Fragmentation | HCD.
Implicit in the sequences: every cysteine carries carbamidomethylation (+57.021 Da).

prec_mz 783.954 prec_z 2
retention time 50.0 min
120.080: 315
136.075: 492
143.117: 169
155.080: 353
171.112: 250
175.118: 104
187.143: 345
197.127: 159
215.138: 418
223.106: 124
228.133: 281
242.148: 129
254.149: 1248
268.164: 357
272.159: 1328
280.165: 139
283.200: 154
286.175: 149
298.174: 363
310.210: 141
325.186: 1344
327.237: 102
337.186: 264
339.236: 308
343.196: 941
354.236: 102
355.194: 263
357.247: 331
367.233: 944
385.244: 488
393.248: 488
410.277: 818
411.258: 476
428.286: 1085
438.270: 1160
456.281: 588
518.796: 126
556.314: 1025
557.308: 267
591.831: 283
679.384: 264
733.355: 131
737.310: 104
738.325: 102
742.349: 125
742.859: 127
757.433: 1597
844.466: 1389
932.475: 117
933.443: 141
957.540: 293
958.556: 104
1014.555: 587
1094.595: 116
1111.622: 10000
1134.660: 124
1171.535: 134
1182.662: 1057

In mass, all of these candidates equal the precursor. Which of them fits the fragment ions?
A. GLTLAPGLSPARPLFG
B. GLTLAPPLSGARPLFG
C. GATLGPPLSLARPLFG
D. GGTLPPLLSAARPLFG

Option A, GLTLAPGLSPARPLFG.

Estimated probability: 0.99
Explained peaks:
223.11 → y2
757.43 → y7
844.47 → y8
957.54 → y9
1111.62 → y11
556.31 → y11^2+
1182.66 → y12
591.83 → y12^2+
171.11 → b2
272.16 → b3
385.24 → b4
456.28 → b5
1134.66 → b12
1094.60 → y11-17
254.15 → b3-18
367.23 → b4-18
438.27 → b5-18
143.12 → a2
357.25 → a4
428.29 → a5
155.08 → internal PG
187.14 → internal LT-28
197.13 → internal LT-18
215.14 → internal LT
268.16 → internal PGL
280.17 → internal LSP-18
286.18 → internal TLA
298.17 → internal LSP
355.19 → internal PGLS
120.08 → F immonium